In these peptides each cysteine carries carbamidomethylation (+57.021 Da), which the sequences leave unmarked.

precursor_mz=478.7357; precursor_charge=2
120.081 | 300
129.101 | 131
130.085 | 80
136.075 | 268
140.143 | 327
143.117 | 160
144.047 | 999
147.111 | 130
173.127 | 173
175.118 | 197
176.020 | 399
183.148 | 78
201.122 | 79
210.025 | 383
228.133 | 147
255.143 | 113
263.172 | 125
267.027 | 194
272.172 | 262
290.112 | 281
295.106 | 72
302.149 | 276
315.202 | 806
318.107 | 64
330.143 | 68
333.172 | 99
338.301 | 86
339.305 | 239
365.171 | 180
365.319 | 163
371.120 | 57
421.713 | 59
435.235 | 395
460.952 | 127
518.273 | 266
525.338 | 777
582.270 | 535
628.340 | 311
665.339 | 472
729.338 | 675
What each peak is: 175.118 -> y1 +R, 272.172 -> y2 +P, 435.235 -> y3 +Y, 582.270 -> y4 +M[+15.9949], 729.338 -> y5 +F, 365.171 -> y5++, 421.713 -> y6++ +L, 228.133 -> b3 +GGL, 255.143 -> y2-NH3, 518.273 -> y4-CH4SO, 665.339 -> y5-CH4SO, 333.172 -> y5-CH4SO++, 120.081 -> imm(F), 136.075 -> imm(Y)
Plausible peptides: {"GGLFM[+15.9949]YPR": "99%"}
Elemental formula: C44H65N11O11S
Calculated monoisotopic mass: 955.4586 Da
Error: -1.8 ppm
Precursor neutral mass: 955.457 Da

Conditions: The digestion used trypsin. Measured on LTQ Orbitrap Elite (HCD).